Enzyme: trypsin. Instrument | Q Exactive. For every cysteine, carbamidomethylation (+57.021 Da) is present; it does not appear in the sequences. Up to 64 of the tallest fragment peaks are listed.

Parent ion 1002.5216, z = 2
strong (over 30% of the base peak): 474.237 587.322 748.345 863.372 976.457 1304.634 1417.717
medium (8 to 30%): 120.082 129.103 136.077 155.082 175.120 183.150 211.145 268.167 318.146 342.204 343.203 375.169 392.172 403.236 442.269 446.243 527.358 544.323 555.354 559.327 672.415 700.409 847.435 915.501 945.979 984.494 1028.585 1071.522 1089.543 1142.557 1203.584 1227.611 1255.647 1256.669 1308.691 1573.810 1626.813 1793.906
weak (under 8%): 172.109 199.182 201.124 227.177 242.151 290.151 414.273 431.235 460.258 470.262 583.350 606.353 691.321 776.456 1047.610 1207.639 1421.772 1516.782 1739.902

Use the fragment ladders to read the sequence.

The 2+ precursor ion, m/z 1002.5216, has neutral mass 2003.029 Da.

The y ladder begins at 19.018 (water plus a proton) and is read from the C-terminus:
y1 175.120: +156.102 = R
y3 392.172: +217.052 = tentatively C(+57.02) + G, order unknown
y? 691.321: +299.149 = tentatively L/I + W, order unknown
y? 748.345: +57.024 = G
y? 863.372: +115.027 = a mass that would fit D
y? 976.457: +113.085 = L/I
y? 1089.543: +113.086 = L/I
y? 1203.584: +114.041 = N
y? 1304.634: +101.050 = T
y? 1417.717: +113.083 = L/I
y? 1516.782: +99.065 = V
y? 1573.810: +57.028 = G
y? 1793.906: +220.096 = tentatively G + Y, order unknown
Taking the last y ion from MH+ leaves 210.13 = tentatively L/I + P, order unknown

b-ion series, N-terminus onward, starting at 1.007 (a proton):
b2 211.145: +210.138 = tentatively L/I + P, order unknown
b3 268.167: +57.022 = G
b4 431.235: +163.068 = Y
b? 587.322: +156.087 = tentatively R, or G + V, order unknown
b? 700.409: +113.087 = L/I
b? 915.501: +215.092 = tentatively N + T, or Q + S, order unknown
b? 1028.585: +113.084 = L/I

Putting the steps together: <210.138>GYGVLTNLL<115.027>G<299.149><217.052>R. This is not a full sequence. L is written for L/I.

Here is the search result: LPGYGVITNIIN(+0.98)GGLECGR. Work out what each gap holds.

Gap 210.138 -> LP (210.137)
Gap 115.027 -> N(+0.98) (115.027)
Gap 299.149 -> GLE (299.148)
Gap 217.052 -> C(+57.02)G (217.052)
Calculated mass 2003.015 Da; observed 2003.029 Da.

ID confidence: firm
Peak identities:
748.345 → y7
863.372 → y8
1304.634 → y12
976.457 → y9
587.322 → b6
474.237 → internal PGYGV
1417.717 → y13
559.327 → a6
1203.584 → y11
342.204 → internal IIN(+0.98)
1071.522 → y10-H2O
1573.810 → y15
945.979 → y18^2+
375.169 → internal PGYG
403.236 → a4
1089.543 → y10
183.150 → a2
318.146 → internal PGY
915.501 → b9
392.172 → y3
175.120 → y1
700.409 → b7
136.077 → Y immonium
442.269 → internal ITNI
155.082 → internal PG
1028.585 → b10
268.167 → b3
1793.906 → y17
211.145 → b2
672.415 → a7
431.235 → b4
227.177 → internal II
1516.782 → y14
691.321 → y6
199.182 → internal II-CO